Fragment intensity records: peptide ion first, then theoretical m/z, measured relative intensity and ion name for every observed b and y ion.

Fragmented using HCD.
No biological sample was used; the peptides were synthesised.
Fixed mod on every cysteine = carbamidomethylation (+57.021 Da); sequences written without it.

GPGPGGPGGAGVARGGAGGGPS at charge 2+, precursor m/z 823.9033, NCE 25
155.08 7 b2
203.10 12 y2
212.10 5 b3
260.12 4 y3
309.16 5 b4
317.15 2 y4
366.18 19 b5
374.17 6 y5
423.20 34 b6
445.20 3 y6
502.23 4 y7
520.25 2 b7
544.78 1 b14++
559.25 10 y8
577.27 4 b8
612.81 12 y16++
634.29 4 b9
637.32 7 b17++
641.32 6 y17++
665.83 7 b18++
669.83 2 y18++
694.34 12 b19++
705.33 8 b10
715.35 7 y9
718.36 100 y19++
722.86 21 b20++
746.87 85 y20++
762.35 4 b11
771.38 9 b21++
786.39 16 y10
795.39 29 y21++
861.42 5 b12
885.45 3 y11
932.46 3 b13
942.48 19 y12
1013.51 9 y13
1070.53 9 y14
1088.56 4 b14
1127.56 5 y15
1145.58 2 b15
1202.60 1 b16
1224.61 35 y16
1273.64 3 b17
1281.63 12 y17
1330.66 1 b18
1338.65 5 y18
1435.70 2 y19
1444.70 3 b20
1492.73 9 y20

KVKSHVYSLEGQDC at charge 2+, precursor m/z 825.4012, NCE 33
179.05 100 y1
294.08 75 y2
422.13 10 y3
465.26 11 b8++
580.36 14 b5
586.33 13 b10++
679.42 24 b6
736.38 10 b13++
842.49 12 b7
1042.60 13 b9
1171.65 16 b10
1228.67 10 b11

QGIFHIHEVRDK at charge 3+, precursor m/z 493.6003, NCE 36
147.11 6 y1
186.09 6 b2
259.16 3 y4++
262.14 5 y2
299.17 3 b3
392.21 45 y6++
418.24 7 y3
448.75 13 y7++
517.31 49 y4
583.30 4 b5
590.81 23 y9++
646.35 61 y5
647.36 18 y10++
666.84 2 b11++
675.87 5 y11++
783.41 100 y6
896.49 41 y7
1033.55 5 y8

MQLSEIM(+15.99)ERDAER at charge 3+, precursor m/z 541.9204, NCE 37
175.12 93 y1
260.11 100 b2
304.16 3 y2
323.67 24 y5++
373.19 9 b3
375.20 81 y3
388.19 15 y6++
461.71 9 y7++
490.23 17 y4
518.25 32 y8++
582.77 14 y9++
626.29 78 y10++
682.83 75 y11++
746.86 15 y12++

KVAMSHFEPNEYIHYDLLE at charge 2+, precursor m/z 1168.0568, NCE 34
148.06 3 y1
228.17 6 b2
261.14 16 y2
299.21 13 b3
374.23 4 y3
430.25 15 b4
517.28 17 b5
571.28 8 b10++
635.80 50 b11++
652.32 5 y5
654.34 45 b6
717.33 53 b12++
773.87 17 b13++
789.38 71 y6
801.41 45 b7
842.40 48 b14++
902.46 23 y7
909.92 9 y14++
923.93 14 b15++
930.45 100 b8
981.45 78 b16++
1037.99 16 b17++
1094.53 7 b18++
1141.55 7 b10
1270.59 15 b11
1405.66 14 y11
1433.65 15 b12
1546.74 10 b13

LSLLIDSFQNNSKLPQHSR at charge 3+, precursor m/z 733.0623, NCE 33
175.12 13 y1
201.12 31 b2
262.15 9 y2
314.21 31 b3
399.21 10 y3
427.29 14 b4
527.27 2 y4
533.79 1 y9++
590.81 5 y10++
624.32 100 y5
654.84 6 y11++
728.38 10 y12++
737.41 27 y6
771.89 33 y13++
829.41 64 y14++
865.50 9 y7
885.95 63 y15++
942.49 30 y16++
952.53 11 y8
999.03 9 y17++
1042.55 11 y18++
1066.58 9 y9
1180.62 10 y10
1308.68 4 y11